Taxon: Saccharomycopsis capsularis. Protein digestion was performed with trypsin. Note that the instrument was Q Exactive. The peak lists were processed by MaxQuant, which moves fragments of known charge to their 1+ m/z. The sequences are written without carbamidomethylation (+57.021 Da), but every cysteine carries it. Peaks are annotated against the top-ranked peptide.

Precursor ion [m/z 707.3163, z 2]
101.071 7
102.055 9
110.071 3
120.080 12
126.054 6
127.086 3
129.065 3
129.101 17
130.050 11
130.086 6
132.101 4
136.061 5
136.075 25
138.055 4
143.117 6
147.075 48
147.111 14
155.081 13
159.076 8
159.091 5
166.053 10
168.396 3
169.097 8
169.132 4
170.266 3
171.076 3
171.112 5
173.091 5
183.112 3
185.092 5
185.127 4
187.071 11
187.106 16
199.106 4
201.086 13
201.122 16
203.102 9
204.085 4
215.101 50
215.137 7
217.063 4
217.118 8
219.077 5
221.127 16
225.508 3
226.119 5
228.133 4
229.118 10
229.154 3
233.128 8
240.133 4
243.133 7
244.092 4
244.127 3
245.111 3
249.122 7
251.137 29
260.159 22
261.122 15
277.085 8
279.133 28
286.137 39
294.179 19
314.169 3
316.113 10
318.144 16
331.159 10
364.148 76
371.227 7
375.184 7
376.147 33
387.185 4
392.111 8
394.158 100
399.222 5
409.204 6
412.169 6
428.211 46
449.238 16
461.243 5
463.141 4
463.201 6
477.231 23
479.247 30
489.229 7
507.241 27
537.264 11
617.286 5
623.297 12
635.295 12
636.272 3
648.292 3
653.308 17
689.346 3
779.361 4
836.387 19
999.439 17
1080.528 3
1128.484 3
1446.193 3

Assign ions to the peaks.
147.111 y1 +K; 294.179 y2 +F; 409.204 y3 +D; 537.264 y5 +GA; 779.361 y7 +NQ; 836.387 y8 +G; 999.439 y9 +Y; 1128.484 y10 +E; 215.101 b2 +VD; 286.137 b3 +A; 129.101 y1-18; 130.086 y1-17; 648.292 y6-17; 187.106 a2; 244.092 internal GAD; 316.113 internal DAE; 364.148 internal AEY; 101.071 Imm-Q; 102.055 Imm-E; 120.080 Imm-F; 136.075 Imm-Y

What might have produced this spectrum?
  VDAEYGNQGADFK (confidence 99%)

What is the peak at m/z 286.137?
At m/z 286.137 the ion is b3, which denotes the first 3 residues (VDA), charge 1+.

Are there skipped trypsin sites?
None present.

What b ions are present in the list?
b2 and b3.

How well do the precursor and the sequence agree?
The expected m/z is 707.3177, making the error -2.0 ppm.